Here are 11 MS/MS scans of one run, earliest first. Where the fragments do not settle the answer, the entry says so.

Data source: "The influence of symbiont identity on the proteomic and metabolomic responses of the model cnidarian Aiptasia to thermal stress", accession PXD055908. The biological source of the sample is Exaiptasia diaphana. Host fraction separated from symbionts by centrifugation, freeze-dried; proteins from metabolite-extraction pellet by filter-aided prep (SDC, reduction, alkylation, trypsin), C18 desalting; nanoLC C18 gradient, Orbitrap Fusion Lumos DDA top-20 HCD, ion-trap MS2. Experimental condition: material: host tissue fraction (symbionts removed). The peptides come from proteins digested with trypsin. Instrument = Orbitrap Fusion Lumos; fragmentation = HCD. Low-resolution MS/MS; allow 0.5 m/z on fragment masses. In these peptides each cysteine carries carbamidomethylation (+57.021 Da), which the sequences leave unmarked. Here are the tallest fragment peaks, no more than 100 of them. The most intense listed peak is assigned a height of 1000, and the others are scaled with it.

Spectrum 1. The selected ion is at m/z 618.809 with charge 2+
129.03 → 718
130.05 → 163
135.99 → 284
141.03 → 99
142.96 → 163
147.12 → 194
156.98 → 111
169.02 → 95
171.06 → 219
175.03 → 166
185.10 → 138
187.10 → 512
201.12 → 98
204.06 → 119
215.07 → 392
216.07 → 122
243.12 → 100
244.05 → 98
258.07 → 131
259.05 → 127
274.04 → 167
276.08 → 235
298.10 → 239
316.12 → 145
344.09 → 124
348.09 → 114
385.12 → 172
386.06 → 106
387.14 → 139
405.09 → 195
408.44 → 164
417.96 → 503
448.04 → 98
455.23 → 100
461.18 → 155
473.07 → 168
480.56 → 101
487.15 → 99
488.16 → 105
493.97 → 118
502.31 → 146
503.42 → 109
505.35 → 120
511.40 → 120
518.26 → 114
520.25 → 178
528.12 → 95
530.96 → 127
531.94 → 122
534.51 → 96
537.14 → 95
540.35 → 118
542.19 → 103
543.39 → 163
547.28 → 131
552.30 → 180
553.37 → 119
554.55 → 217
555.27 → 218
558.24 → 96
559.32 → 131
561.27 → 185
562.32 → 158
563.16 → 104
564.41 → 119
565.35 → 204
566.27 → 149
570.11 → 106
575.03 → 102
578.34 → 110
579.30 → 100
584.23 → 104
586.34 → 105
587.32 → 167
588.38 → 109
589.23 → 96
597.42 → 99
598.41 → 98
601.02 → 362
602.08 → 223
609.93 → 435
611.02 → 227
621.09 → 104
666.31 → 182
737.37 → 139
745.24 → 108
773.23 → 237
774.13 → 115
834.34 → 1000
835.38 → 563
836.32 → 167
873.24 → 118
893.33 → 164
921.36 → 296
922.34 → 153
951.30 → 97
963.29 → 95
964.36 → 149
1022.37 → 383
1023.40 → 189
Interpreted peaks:
y1-H2O: 156.98
y1: 175.03
a2: 187.10
b2: 215.07
y2-H2O: 258.07
y2: 276.08
b3-H2O: 298.10
b3: 316.12
b4-H2O: 385.12
y8++: 417.96
y5: 565.35
p-H2O++: 609.93
y6: 666.31
y7: 737.37
b8: 773.23
b8 iso1: 774.13
y8: 834.34
y8 iso1: 835.38
y9: 921.36
y9 iso1: 922.34
y10: 1022.37
y10 iso1: 1023.40
Rank 1: DVTSPATTTSTR
Confidence: secure, 99%
Monoisotopic mass: 1235.5994 Da
Source protein: Class II aldolase/adducin N-terminal domain-containing protein (A0A913WXE9)
Residues the ladder does not order: D1-V2, T9-S10

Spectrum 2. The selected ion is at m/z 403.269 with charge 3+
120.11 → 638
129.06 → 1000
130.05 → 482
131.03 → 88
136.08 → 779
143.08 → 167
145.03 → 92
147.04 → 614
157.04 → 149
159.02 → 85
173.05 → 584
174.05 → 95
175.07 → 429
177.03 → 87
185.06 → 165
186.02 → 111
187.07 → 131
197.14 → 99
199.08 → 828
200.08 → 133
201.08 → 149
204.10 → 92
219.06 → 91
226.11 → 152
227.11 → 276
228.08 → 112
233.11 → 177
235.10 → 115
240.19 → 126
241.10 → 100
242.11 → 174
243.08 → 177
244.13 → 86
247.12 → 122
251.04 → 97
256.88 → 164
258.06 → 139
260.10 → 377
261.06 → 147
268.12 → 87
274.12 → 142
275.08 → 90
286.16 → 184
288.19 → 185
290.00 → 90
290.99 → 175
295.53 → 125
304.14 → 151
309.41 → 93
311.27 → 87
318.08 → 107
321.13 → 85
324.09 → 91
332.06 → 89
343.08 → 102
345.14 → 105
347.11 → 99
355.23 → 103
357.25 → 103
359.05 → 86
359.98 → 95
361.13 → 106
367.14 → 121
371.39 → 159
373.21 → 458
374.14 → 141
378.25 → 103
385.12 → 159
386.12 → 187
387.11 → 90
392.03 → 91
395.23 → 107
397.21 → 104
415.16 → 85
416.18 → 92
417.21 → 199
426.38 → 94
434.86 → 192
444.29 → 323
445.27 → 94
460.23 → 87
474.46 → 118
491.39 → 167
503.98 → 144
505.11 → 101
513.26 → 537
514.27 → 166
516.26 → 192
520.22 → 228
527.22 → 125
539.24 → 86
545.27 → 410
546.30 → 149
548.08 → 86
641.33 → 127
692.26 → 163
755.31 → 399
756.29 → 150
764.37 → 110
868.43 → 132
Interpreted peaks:
y1-H2O: 157.04
y1: 175.07
a2: 199.08
b2: 227.11
y2: 288.19
y5++: 321.13
y6++: 378.25
y3: 416.18
y7++: 434.86
y8++: 491.39
y4: 513.26
y4 iso1: 514.27
y9++: 548.08
y5: 641.33
y6: 755.31
y6 iso1: 756.29
y7: 868.43
Rank 1: IIIINKPQIR
Confidence: secure, 99%
Monoisotopic mass: 1206.7812 Da
Source protein: Phospholipid-transporting ATPase (A0A913Y4M3)
Residues the ladder does not order: none

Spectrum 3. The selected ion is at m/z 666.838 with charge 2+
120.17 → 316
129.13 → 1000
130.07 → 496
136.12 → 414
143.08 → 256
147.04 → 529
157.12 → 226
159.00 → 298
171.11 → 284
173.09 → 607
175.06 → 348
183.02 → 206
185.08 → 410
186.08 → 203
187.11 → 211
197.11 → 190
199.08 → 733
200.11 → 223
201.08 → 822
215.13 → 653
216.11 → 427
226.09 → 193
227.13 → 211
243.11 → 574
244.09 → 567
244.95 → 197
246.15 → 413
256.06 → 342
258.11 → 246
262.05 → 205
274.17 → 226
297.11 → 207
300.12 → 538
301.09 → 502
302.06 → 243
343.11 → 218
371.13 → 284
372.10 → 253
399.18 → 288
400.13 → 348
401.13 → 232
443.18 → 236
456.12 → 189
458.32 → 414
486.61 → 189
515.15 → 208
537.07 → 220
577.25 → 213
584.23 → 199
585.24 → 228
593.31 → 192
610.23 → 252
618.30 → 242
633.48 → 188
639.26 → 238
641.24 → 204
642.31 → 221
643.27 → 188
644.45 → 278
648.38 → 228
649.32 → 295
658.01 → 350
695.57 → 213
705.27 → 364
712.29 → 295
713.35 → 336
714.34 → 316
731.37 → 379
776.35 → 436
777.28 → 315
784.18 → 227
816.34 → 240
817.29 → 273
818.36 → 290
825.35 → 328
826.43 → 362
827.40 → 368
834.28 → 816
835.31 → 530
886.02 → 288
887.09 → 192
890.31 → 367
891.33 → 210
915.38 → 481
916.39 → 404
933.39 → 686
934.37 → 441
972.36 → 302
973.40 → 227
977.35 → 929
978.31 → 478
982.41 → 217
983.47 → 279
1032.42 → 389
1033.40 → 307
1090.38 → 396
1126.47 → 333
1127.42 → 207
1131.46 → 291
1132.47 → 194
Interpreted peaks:
y1-H2O: 129.13
y1: 147.04
b2-H2O: 199.08
a3: 246.15
b3-H2O: 256.06
b3: 274.17
b4-H2O: 343.11
b5-H2O: 400.13
y9++: 458.32
b6: 515.15
b7-H2O: 584.23
b8-H2O: 641.24
p-H2O++: 658.01
y7: 731.37
y8: 818.36
y9: 915.38
y10: 972.36
y10 iso1: 973.40
Rank 1: (+42.01)-SSGSGPSGEATIIK
Confidence: probable, 85%
Monoisotopic mass: 1331.6569 Da
Source protein: non-specific serine/threonine protein kinase (A0A913XLC6)
Residues the ladder does not order: S1-G3, G8-I13

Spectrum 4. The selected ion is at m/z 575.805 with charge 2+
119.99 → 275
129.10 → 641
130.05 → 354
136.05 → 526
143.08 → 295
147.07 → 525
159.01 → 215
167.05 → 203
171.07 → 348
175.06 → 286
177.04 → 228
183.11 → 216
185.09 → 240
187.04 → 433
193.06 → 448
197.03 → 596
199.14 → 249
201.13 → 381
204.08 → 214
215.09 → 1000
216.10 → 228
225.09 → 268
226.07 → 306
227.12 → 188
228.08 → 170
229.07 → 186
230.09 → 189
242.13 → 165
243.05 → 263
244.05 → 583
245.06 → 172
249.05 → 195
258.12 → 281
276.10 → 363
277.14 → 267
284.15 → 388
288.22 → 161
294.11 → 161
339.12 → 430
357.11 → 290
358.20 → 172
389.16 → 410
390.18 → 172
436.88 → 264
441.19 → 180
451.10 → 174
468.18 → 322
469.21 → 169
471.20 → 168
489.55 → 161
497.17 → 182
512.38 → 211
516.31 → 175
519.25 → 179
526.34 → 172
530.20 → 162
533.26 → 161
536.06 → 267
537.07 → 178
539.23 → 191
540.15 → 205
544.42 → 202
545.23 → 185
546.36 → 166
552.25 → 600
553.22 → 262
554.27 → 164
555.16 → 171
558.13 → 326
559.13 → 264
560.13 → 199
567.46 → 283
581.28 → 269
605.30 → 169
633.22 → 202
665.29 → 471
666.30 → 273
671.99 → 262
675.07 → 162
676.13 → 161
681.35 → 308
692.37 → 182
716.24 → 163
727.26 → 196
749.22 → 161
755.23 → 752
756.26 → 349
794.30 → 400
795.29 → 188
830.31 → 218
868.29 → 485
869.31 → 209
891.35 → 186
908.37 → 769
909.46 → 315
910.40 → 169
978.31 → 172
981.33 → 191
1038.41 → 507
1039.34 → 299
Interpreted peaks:
y1-H2O: 129.10
imm(Y): 136.05
y1: 147.07
a2: 215.09
b2-H2O: 225.09
b2: 243.05
y2-H2O: 258.12
y2: 276.10
b3-H2O: 339.12
b3: 357.11
y3: 389.16
b4-H2O: 468.18
y4: 552.25
y4 iso1: 553.22
y5: 665.29
y6: 794.30
y6 iso1: 795.29
y7-NH3: 891.35
y7: 908.37
y7 iso1: 909.46
Rank 1: ELNELYLEK
Confidence: secure, 99%
Monoisotopic mass: 1149.5918 Da
Source protein: Creatinase (A0A913YJE0)
Residues the ladder does not order: E1-L2

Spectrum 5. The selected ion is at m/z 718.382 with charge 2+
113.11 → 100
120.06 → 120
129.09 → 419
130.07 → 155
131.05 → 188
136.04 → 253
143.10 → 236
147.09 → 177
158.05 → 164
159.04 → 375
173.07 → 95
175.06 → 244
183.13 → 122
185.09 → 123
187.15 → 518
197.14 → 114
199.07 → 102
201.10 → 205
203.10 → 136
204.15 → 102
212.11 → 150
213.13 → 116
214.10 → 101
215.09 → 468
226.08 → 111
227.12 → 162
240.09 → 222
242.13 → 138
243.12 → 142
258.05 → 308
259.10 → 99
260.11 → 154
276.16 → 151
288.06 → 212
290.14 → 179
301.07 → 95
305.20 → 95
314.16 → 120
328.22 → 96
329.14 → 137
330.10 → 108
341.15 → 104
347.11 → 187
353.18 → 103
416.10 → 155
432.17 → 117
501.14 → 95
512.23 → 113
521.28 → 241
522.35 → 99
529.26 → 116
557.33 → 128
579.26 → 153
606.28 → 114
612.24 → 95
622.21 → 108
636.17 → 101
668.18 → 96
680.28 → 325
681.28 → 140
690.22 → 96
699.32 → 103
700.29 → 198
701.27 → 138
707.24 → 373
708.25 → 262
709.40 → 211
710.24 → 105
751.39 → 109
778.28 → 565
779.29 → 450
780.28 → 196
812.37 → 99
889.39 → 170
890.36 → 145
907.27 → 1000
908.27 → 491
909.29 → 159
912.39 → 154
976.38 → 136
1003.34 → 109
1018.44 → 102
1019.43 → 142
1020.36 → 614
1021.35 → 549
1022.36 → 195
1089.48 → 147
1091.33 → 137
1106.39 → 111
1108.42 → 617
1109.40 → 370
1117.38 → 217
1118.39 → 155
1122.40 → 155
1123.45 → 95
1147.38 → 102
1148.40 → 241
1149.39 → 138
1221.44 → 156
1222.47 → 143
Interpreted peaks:
imm(F): 120.06
y1: 175.06
a2: 187.15
b2: 215.09
b3: 328.22
y3: 432.17
b5-NH3: 512.23
b5: 529.26
y4: 579.26
y5: 680.28
y5 iso1: 681.28
y6: 779.29
y6 iso1: 780.28
y7-H2O: 889.39
y7: 907.27
y7 iso1: 908.27
y9: 1108.42
y9 iso1: 1109.40
y10: 1221.44
y10 iso1: 1222.47
Rank 1: TLISNQVTFQER
Confidence: secure, 99%
Monoisotopic mass: 1434.7467 Da
Residues the ladder does not order: T1-L2, S4-N5, Q10-E11

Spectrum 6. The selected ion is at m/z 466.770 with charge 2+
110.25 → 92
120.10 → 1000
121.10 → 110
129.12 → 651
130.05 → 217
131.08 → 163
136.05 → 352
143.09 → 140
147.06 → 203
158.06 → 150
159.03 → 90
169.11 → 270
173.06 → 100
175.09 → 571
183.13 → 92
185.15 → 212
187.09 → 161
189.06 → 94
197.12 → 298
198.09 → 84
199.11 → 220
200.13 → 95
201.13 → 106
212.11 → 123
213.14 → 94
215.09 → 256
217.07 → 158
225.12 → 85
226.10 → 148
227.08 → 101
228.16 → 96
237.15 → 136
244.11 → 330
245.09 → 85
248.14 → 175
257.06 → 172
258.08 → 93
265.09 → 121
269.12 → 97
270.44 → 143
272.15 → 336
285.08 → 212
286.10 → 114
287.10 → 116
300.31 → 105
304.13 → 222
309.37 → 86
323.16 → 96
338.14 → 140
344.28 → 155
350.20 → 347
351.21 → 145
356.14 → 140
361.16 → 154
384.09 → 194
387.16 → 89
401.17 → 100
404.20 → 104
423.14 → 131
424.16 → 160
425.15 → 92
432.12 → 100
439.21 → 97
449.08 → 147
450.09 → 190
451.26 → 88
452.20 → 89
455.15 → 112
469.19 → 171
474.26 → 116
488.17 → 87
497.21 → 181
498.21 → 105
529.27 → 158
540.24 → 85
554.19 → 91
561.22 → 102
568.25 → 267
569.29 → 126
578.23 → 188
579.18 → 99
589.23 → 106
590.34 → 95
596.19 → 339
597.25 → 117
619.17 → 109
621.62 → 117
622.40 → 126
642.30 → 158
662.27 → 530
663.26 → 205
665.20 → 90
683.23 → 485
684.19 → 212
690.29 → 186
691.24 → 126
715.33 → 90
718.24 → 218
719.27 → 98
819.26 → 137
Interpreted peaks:
y1-H2O: 129.12
y1: 147.06
a2: 215.09
b2-H2O: 225.12
y2: 248.14
b3: 344.28
y3: 361.16
y4: 474.26
y5: 589.23
y6: 690.29
Rank 1: ELTDILTK
Confidence: probable, 85%
Monoisotopic mass: 931.5226 Da
Source protein: sphinganine-1-phosphate aldolase (A0A913XGL0)
Residues the ladder does not order: E1-L2

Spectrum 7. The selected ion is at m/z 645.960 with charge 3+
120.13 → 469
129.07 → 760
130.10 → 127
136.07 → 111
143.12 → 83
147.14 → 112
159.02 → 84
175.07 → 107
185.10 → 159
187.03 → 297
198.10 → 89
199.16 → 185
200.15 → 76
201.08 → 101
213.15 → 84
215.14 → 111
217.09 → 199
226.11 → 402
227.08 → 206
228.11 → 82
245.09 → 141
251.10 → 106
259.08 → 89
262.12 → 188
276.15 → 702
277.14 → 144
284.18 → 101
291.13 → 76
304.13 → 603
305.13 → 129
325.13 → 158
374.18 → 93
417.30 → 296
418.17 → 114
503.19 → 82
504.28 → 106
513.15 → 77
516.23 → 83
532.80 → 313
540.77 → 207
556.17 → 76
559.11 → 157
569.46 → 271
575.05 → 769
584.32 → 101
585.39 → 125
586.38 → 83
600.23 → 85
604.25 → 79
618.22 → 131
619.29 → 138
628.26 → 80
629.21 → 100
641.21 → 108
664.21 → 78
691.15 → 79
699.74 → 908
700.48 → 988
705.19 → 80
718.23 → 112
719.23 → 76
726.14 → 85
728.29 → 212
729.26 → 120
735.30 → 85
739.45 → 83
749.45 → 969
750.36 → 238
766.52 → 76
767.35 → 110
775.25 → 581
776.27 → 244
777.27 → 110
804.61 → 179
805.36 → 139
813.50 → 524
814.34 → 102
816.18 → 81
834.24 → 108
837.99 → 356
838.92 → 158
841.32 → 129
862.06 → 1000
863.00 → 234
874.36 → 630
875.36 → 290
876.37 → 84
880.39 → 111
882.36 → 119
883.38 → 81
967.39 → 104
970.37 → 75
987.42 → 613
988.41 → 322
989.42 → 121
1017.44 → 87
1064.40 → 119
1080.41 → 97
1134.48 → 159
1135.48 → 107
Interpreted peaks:
imm(F): 120.13
y1-H2O: 129.07
y1: 147.14
b2: 262.12
y2: 284.18
b5-NH3: 618.22
y5: 641.21
y6: 728.29
y6 iso1: 729.26
y14++: 837.99
y7: 841.32
y8: 970.37
Rank 1: FNPEFEDSELSEVEHK
Confidence: probable, 90%
Monoisotopic mass: 1934.8534 Da
Source protein: Nucleoplasmin-like protein ANO39 (A0A913X038)
Residues the ladder does not order: F1-N2, P3-S8, E12-E14

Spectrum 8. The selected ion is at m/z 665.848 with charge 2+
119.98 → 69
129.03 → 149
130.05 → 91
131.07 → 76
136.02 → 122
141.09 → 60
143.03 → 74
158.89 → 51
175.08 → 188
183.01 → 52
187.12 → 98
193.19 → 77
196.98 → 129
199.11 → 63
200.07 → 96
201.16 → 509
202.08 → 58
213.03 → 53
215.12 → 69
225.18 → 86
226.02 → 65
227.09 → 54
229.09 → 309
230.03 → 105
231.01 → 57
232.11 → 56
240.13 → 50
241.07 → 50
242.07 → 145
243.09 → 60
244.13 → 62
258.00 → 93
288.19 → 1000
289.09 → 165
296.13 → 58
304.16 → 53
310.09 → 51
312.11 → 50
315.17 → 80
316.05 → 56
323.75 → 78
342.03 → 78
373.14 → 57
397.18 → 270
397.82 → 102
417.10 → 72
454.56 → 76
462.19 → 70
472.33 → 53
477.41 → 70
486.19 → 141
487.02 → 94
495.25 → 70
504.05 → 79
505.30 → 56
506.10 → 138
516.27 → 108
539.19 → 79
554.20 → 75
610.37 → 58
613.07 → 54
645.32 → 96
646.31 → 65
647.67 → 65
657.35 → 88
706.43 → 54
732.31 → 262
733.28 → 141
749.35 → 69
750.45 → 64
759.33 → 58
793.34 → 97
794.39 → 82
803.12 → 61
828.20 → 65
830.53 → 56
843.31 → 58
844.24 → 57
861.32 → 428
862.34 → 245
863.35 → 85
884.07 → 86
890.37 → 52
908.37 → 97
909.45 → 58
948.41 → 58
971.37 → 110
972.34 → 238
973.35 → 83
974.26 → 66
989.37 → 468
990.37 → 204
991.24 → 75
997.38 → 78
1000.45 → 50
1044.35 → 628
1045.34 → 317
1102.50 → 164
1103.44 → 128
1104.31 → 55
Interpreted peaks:
y1: 175.08
a2: 201.16
b2: 229.09
y2: 304.16
y3: 417.10
y8-H2O++: 486.19
y4: 516.27
y5: 645.32
y6: 732.31
y6 iso1: 733.28
y7-H2O: 843.31
y7: 861.32
y7 iso1: 862.34
y8-H2O: 971.37
y8: 989.37
y8 iso1: 990.37
y9: 1102.50
y9 iso1: 1103.44
Rank 1: DIIQESEVIER
Confidence: secure, 99%
Monoisotopic mass: 1329.6776 Da
Source protein: Uncharacterized protein (A0A913YQU4)
Residues the ladder does not order: D1-I2

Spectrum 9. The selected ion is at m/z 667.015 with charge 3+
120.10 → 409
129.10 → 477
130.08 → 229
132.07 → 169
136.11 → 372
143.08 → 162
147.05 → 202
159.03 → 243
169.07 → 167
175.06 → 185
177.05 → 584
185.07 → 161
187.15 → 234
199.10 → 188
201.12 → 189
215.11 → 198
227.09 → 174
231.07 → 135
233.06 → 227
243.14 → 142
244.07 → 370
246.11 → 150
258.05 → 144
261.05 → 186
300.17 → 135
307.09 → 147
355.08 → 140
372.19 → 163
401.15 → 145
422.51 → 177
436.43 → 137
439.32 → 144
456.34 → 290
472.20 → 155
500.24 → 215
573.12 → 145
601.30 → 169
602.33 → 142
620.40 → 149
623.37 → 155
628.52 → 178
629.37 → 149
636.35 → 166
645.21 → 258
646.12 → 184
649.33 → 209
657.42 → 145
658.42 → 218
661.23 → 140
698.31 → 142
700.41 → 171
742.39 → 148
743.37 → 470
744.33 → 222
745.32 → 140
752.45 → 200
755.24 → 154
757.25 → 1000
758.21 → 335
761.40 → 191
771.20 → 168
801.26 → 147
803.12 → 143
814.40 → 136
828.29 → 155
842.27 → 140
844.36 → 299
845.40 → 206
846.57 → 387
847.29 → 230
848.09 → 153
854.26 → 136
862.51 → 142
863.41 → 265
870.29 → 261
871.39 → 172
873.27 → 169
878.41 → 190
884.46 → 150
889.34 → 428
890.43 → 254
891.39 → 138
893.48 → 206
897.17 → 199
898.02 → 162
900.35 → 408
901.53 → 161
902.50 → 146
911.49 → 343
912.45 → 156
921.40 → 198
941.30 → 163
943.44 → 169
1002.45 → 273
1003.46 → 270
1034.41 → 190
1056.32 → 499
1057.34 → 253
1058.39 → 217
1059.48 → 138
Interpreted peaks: nothing assigned
Rank 1: unassigned

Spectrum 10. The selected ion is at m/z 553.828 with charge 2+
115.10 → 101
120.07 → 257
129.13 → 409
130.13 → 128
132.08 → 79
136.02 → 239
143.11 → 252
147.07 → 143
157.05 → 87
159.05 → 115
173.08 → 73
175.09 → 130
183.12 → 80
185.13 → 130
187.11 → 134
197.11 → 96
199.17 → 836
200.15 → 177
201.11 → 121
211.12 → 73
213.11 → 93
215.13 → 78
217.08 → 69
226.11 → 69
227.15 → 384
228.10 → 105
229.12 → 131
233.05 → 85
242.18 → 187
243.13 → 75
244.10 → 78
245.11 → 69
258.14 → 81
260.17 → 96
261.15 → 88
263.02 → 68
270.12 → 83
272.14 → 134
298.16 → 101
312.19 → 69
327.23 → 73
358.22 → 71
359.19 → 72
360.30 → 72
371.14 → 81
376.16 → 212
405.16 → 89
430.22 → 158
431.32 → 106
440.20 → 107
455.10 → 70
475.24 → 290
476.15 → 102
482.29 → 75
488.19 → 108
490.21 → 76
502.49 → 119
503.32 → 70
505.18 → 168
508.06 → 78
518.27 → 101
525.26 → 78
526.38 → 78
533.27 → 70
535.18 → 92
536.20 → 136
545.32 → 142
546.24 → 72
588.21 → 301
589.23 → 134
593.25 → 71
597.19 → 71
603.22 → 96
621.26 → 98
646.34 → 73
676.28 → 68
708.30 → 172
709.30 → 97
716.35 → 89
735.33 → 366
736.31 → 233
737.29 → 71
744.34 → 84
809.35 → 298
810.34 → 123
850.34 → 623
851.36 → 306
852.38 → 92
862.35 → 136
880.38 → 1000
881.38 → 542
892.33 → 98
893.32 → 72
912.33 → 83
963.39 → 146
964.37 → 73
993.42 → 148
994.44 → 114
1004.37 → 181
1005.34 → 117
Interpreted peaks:
y1-H2O: 129.13
imm(Y): 136.02
y1: 147.07
a2: 199.17
b2: 227.15
y2: 260.17
a3: 270.12
b3: 298.16
a4: 371.14
y7++: 405.16
y4: 430.22
y6: 708.30
y6 iso1: 709.30
b7-H2O: 716.35
y7: 809.35
y7 iso1: 810.34
y8-H2O: 862.35
y8: 880.38
y8 iso1: 881.38
y9: 993.42
y9 iso1: 994.44
Rank 1: LLATYDGLLK
Confidence: secure, 99%
Monoisotopic mass: 1105.6383 Da
Residues the ladder does not order: Y5-D6, G7-L8

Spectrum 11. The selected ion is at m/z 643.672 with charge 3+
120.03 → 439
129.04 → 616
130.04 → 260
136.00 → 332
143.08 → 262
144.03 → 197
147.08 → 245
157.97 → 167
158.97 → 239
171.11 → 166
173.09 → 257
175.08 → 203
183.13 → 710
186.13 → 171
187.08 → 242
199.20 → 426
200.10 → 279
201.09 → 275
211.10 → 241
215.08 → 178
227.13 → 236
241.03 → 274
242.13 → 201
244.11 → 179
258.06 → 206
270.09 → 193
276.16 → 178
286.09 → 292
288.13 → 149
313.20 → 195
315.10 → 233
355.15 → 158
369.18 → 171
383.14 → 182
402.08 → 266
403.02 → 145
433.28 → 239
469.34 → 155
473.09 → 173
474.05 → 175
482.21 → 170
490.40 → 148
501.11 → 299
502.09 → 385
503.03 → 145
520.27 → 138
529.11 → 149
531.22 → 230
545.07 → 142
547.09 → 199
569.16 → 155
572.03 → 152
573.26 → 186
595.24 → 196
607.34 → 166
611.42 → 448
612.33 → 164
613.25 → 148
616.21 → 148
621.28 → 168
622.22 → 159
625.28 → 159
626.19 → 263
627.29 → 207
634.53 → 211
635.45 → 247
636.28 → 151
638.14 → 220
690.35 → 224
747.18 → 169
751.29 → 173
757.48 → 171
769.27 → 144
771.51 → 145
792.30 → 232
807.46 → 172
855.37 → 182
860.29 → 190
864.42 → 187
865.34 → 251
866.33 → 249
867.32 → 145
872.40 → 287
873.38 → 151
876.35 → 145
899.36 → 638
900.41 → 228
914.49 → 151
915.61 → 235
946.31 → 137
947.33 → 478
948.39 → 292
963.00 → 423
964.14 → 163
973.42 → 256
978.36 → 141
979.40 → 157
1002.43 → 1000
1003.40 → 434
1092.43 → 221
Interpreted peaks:
imm(Y): 136.00
a2: 173.09
y1: 175.08
b2-H2O: 183.13
a3: 288.13
b4-H2O: 369.18
y8++: 490.40
y9++: 547.09
y12++: 690.35
y6: 751.29
y14++: 807.46
y16++: 915.61
y8: 979.40
Rank 1: VTDAYSTVLLDLGKYDR
Confidence: probable, 95%
Monoisotopic mass: 1927.9891 Da
Residues the ladder does not order: T2-D3, A4-Y5, S6-V8, L10-D11, L12-D16